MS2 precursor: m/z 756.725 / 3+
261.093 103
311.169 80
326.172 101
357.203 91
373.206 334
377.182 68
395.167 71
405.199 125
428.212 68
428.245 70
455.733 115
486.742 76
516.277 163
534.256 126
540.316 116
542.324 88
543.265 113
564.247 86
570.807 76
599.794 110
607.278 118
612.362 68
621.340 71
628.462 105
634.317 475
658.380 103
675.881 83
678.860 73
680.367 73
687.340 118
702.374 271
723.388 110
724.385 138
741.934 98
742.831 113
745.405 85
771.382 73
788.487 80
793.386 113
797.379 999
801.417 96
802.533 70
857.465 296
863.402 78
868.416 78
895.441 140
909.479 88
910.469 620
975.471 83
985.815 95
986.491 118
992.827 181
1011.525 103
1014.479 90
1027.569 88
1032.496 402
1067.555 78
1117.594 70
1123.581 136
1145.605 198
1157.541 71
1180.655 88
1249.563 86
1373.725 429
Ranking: {"GPASLLYGSDALGGVLYFNPEK": "90%"}
PTMs: none
Explained intensity: 39%
Bonds covered: 7 of 21
Fragment ions:
| m/z | ion |
|---|---|
| 373.206 | y3 |
| 455.733 | y7++ |
| 634.317 | y5 |
| 702.374 | b7 |
| 797.379 | y6 |
| 910.469 | y7 |
| 1014.479 | b11-H2O |
| 1032.496 | b11 |
| 1123.581 | y10 |
| 1145.605 | b12 |

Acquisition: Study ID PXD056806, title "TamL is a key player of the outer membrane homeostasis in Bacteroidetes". Sample from Flavobacterium johnsoniae. The sample: medium: CYE medium. The enzyme used for digestion was trypsin. Spectra from timsTOF Pro.